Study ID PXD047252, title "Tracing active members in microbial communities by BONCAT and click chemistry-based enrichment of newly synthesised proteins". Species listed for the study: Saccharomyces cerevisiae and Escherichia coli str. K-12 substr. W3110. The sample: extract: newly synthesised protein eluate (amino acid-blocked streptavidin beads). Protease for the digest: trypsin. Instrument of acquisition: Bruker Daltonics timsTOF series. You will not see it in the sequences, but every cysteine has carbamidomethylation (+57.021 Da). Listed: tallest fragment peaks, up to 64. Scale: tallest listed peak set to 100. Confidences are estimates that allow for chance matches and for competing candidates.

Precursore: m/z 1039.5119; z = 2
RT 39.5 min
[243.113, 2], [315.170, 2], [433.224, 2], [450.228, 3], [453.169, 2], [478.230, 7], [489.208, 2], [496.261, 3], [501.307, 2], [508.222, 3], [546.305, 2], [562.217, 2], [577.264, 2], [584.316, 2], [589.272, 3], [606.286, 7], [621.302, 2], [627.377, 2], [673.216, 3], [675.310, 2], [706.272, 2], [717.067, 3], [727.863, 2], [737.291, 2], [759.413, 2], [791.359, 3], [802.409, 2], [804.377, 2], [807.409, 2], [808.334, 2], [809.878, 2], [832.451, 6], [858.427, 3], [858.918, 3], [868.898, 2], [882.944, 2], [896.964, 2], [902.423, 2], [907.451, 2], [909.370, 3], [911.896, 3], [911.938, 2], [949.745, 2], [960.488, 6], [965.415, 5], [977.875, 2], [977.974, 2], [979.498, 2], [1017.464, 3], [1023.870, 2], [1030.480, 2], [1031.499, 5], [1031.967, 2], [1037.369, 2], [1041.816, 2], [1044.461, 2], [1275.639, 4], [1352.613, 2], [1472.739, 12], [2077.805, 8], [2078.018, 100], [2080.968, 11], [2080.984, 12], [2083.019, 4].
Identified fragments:
y7 832.451
y13 1472.739
y17²⁺ 960.488
b4 315.170
b5 +Y 478.230
b6 +Q 606.286
b8 +PT 804.377
y13-H2O²⁺ 727.863
y16-NH3²⁺ 902.423
b6-NH3 589.272
precursor 2078.018
Putative peptide: SAVGYQPTLAEEMGVLQER 0.50
Neutral mass: 2077.009 Da